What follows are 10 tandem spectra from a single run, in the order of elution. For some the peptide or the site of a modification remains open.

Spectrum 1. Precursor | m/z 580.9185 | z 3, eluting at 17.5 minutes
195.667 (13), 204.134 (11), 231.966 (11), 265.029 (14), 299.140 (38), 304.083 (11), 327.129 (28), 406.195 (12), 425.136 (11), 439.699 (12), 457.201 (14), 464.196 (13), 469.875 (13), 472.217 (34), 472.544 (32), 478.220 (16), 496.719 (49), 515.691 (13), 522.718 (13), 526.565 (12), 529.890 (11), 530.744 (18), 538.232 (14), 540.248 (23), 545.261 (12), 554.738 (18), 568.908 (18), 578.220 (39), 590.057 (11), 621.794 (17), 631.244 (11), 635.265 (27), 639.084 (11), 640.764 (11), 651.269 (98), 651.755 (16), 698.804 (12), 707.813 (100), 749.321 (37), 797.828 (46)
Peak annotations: {"707.813": "y12(2+)", "651.269": "y11(2+)", "496.719": "y9(2+)", "797.828": "b13(2+)", "299.140": "a2", "749.321": "b5", "472.217": "int(REGE)", "327.129": "b2", "526.565": "y13(3+)", "406.195": "y4", "698.804": "y12-H2O(2+)"}
Putative peptide: YYLH(+57.02)DDREGEGSDK [30%]; YYLHD(+57.02)DREGEGSDK [10%]
These differ only in where the modification sits.

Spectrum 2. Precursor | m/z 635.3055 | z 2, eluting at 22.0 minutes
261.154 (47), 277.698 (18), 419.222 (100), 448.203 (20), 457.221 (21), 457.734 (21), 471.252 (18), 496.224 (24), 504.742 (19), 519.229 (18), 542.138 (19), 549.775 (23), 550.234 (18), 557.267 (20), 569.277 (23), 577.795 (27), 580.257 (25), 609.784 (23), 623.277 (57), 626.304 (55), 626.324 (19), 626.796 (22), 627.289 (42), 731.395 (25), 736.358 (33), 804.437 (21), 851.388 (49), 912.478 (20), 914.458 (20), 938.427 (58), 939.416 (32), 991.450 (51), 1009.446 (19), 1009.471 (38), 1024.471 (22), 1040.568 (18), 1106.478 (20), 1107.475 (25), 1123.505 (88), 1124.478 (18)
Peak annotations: {"419.222": "y4", "1123.505": "b10", "938.427": "b8", "623.277": "b5", "626.304": "parent-H2O(2+)", "991.450": "b9-H2O", "851.388": "b7", "261.154": "y2", "1009.471": "b9", "736.358": "b6", "577.795": "y10(2+)", "1107.475": "b10-NH3 isotope", "496.224": "b9-H2O(2+)", "569.277": "y10-NH3(2+)", "1024.471": "y9-NH3", "626.796": "parent-NH3(2+)", "1106.478": "b10-NH3"}
Putative peptide: DLEAH(+57.02)IDSANK [45%]; DLE(+57.02)AHIDSANK [20%]
These differ only in where the modification sits.

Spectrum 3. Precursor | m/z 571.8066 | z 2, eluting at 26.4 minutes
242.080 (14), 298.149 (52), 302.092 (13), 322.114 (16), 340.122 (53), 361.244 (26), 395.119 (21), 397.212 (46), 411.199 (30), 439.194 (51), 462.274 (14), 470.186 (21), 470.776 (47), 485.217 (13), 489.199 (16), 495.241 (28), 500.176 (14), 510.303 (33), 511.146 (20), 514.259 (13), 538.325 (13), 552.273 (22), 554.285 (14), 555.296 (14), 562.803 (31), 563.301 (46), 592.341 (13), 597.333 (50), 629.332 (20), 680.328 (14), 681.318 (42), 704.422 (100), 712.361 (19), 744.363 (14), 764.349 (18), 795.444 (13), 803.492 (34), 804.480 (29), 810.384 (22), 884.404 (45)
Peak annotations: {"704.422": "y6", "340.122": "b3", "439.194": "b4", "470.776": "y8(2+)", "563.301": "parent-NH3(2+)", "681.318": "b6", "803.492": "y7", "562.803": "parent-H2O(2+)", "411.199": "a4", "361.244": "y3", "552.273": "b5", "764.349": "b7-H2O", "322.114": "b3-H2O"}
Putative peptide: SDHVIETLTK [99%]
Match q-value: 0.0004; Protein match: Unconventional myosin-Ic (MYO1C, O00159); Order not fixed by the main ion series: S1-D2, L8-K10

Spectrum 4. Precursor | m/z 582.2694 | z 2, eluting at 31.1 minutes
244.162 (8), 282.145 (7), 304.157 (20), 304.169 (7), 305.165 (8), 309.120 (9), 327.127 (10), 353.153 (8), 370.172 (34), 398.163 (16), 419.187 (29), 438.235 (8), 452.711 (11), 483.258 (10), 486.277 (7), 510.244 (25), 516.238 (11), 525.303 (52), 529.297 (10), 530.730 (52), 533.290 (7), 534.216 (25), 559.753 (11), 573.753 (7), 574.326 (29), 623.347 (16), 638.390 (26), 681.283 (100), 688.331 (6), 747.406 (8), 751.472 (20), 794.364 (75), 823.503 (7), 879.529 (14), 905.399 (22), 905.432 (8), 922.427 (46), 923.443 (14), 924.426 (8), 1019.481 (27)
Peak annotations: {"681.283": "y5", "794.364": "y6", "922.427": "y7", "370.172": "b3", "419.187": "y3", "1019.481": "y8", "534.216": "y4", "510.244": "y8(2+)", "905.399": "y7-NH3", "452.711": "y7-H2O(2+)", "483.258": "b4", "573.753": "parent-NH3(2+)"}
Putative peptide: (+57.02)-SPQIFDDER [85%]
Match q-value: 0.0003; Protein match: Unconventional myosin-Id (MYO1D, O94832); Order not fixed by the main ion series: D7-R9

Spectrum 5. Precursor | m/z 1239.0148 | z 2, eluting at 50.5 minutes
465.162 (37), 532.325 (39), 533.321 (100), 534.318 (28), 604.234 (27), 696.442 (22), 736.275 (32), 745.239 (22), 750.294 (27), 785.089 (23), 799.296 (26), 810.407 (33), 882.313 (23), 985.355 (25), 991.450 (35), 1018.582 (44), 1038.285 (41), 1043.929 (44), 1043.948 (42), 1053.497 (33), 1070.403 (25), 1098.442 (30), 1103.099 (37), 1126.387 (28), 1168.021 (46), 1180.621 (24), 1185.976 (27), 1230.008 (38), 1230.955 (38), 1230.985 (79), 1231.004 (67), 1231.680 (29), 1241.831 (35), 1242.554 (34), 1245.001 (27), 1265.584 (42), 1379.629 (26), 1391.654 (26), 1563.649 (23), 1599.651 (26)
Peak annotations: {"1265.584": "y10", "532.325": "y4", "1230.008": "parent-H2O(2+)", "1053.497": "y8", "810.407": "y6", "604.234": "b6", "1379.629": "y12", "882.313": "b8"}
Putative peptide: GGYNPDYDESGGPDNEDYPLFR [90%]
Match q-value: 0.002; Protein match: Kelch domain-containing protein 10 (KLHDC10, Q6PID8); Order not fixed by the main ion series: G1-D6, Y7-D8, E9-S10, P13-D14, N15-E16, D17-Y18, P19-R22

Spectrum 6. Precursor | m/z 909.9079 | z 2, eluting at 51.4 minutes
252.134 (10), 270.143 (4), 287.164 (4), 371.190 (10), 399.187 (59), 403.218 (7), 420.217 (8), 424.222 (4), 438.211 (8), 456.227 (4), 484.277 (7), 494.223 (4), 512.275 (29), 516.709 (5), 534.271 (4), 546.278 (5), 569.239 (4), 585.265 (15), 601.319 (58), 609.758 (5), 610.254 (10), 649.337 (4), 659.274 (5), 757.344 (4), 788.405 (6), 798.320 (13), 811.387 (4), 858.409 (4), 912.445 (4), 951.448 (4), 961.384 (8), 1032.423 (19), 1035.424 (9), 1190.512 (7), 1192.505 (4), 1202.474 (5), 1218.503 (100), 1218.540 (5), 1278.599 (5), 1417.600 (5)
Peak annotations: {"1218.503": "b10", "399.187": "int(PTAE)", "601.319": "y6", "512.275": "int(PTAEI)", "1032.423": "b9", "798.320": "b7", "252.134": "int(PTA-H2O)", "961.384": "b8", "1190.512": "a10", "403.218": "y4", "609.758": "b10(2+)", "516.709": "b9(2+)", "456.227": "int(AWPT)", "270.143": "int(PTA)"}
Putative peptide: HLC(+57.02)GDTNYAWPTAEIA [85%]
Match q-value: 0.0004; Protein match: Propionyl-CoA carboxylase beta chain, mitochondrial (PCCB, P05166); Order not fixed by the main ion series: H1-N7, P11-T12, A13-A16

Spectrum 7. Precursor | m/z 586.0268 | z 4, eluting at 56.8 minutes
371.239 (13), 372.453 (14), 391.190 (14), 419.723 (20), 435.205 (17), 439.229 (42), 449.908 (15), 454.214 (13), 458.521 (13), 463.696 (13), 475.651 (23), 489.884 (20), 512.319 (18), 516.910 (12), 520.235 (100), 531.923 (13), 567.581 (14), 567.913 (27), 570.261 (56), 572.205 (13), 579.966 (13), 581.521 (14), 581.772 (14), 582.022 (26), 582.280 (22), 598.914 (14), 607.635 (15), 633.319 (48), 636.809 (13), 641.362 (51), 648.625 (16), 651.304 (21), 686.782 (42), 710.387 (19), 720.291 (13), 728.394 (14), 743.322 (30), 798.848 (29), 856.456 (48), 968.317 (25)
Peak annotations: {"520.235": "y4", "641.362": "b5", "856.456": "b7", "633.319": "y5", "686.782": "y11(2+)", "743.322": "y12(2+)", "582.022": "parent-NH3(4+) isotope", "419.723": "b7-H2O(2+)", "710.387": "b6-H2O", "512.319": "b4", "391.190": "y3", "581.772": "parent-NH3(4+)", "728.394": "b6", "581.521": "parent-H2O(4+)", "371.239": "a3"}
Putative peptide: IRELESQISELQEDLESER and a calcium ion in place of two protons (+37.947 Da), position not fixed by the fragments [40%]

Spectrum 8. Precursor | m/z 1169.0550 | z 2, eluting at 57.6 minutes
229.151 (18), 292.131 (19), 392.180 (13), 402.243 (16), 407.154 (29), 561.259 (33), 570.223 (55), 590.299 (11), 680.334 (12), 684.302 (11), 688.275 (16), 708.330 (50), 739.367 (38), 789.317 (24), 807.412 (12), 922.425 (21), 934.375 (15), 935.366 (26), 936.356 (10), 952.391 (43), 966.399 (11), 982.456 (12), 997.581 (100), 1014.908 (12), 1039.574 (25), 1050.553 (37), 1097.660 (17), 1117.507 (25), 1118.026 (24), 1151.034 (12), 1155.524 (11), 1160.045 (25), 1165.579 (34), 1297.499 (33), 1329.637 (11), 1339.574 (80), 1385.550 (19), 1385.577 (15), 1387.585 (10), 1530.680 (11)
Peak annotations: {"708.330": "b6", "739.367": "y6", "1050.553": "y9", "1165.579": "y10", "561.259": "b5", "1160.045": "parent-H2O(2+)", "922.425": "b8", "807.412": "b7", "1530.680": "y13"}
Putative peptide: FVEGQFVDSYDPTIENTFTK [85%]
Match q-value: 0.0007; Protein match: GTP-binding protein Rheb (RHEB, Q15382); Order not fixed by the main ion series: F1-Q5, S9-Y10, P12-I14, E15-K20

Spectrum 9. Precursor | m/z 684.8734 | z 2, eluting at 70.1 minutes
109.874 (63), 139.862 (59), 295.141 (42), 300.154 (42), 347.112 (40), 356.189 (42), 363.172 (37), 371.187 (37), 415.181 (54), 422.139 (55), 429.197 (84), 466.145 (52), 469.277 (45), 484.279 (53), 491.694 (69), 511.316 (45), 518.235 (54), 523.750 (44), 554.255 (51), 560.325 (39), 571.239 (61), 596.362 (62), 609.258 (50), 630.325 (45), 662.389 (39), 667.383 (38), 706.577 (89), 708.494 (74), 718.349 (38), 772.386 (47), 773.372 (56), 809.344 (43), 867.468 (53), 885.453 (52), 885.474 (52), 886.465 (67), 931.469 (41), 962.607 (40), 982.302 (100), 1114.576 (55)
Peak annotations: {"867.468": "y8-H2O", "484.279": "b5", "885.474": "y8", "772.386": "y7", "469.277": "y4", "356.189": "y3", "371.187": "b4"}
Putative peptide: ALADILSESLHSL [80%]

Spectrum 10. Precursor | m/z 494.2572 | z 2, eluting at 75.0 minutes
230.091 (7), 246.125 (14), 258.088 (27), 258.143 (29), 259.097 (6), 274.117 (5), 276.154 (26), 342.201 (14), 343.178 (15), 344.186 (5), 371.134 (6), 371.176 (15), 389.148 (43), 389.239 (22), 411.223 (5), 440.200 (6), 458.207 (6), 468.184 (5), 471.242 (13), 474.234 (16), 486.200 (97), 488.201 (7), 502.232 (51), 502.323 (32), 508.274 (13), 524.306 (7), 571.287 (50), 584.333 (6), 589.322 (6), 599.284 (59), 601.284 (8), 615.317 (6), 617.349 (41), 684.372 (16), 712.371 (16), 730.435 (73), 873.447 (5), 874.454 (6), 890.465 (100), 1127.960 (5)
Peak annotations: {"486.200": "b4", "599.284": "b5", "571.287": "a5", "617.349": "y5", "502.323": "y4", "258.143": "y2-H2O", "276.154": "y2", "389.239": "y3", "712.371": "b6", "343.178": "a3", "342.201": "int(DLI)", "471.242": "int(DLIE)", "468.184": "b4-H2O"}
Putative peptide: QNQDLIEK [95%]
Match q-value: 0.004; Protein match: Centrosomal protein of 85 kDa (CEP85, Q6P2H3); Order not fixed by the main ion series: Q1-Q3, E7-K8

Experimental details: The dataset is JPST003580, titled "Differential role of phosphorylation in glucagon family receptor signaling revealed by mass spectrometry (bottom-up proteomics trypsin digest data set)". The sample material stems from Homo sapiens. The study asks which C-terminal tail residues of glucagon-family class B1 GPCRs (GCGR, GIPR, GLP-1R) become phosphorylated after agonist stimulation. In this bottom-up dataset, HEK293-derived cells transiently expressing FLAG-tagged GCGR or GIPR were stimulated for 10 min with 1 µM native peptide agonist or DMSO vehicle. In a further GCGR experiment, cells were treated with a biotinylated agonist or antagonist and the receptor was enriched on streptavidin. Receptors were immunoprecipitated or enriched and digested with trypsin for phosphopeptide quantification. Conditions of this sample: strain: FreeStyle 293-F; material: cells; treatment: glucagon (1-29); dose: 1 µM; time: 10 min. The protease here was trypsin.